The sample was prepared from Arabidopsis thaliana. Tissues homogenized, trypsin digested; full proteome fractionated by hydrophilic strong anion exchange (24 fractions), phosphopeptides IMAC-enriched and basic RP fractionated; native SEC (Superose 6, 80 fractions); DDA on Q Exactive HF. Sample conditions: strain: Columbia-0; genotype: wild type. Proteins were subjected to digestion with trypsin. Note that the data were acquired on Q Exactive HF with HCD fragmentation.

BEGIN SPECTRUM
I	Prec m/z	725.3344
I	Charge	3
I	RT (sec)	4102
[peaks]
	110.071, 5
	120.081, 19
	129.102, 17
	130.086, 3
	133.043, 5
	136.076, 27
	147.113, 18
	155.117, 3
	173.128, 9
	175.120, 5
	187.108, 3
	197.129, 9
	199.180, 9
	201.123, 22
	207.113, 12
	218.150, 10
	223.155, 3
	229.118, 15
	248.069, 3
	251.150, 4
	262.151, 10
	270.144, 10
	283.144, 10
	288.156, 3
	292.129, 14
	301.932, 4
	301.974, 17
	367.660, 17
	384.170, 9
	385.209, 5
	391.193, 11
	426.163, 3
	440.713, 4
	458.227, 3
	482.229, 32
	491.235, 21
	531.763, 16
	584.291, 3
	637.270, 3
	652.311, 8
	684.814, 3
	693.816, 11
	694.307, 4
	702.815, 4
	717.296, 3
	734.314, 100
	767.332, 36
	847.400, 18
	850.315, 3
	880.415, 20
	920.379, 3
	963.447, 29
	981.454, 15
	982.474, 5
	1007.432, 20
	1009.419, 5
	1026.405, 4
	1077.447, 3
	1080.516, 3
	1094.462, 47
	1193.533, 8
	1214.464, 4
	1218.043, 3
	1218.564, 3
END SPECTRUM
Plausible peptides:
  HIESNADITVSC[+57.0215]LPMDESR - secure
Chemical formula: C88H144N26O34S2 | Explained intensity: 68% | Observed mass: 2172.981 Da | Order taken from the database: H1-I2, E3-A6, P14-D16
Labelled peaks: 175.120 y1; 262.151 y2; 391.193 y3; 734.314 y6; 367.660 y6 2+; 847.400 y7; 1007.432 y8; 1094.462 y9; 1193.533 y10; 251.150 b2; 652.311 b6; 767.332 b7; 384.170 b7 2+; 880.415 b8; 440.713 b8 2+; 981.454 b9; 491.235 b9 2+; 584.291 b11 2+; 717.296 y6-NH3; 1077.447 y9-NH3; 963.447 b9-H2O; 482.229 b9-H2O 2+; 531.763 b10-H2O 2+; 223.155 a2; 173.128 internal TV-CO; 187.108 internal VS; 201.123 internal TV; 229.118 internal DI; 248.069 internal SC[+57.0215]; 270.144 internal TVS-H2O; 288.156 internal TVS; 110.071 H immonium; 133.043 C(cam) immonium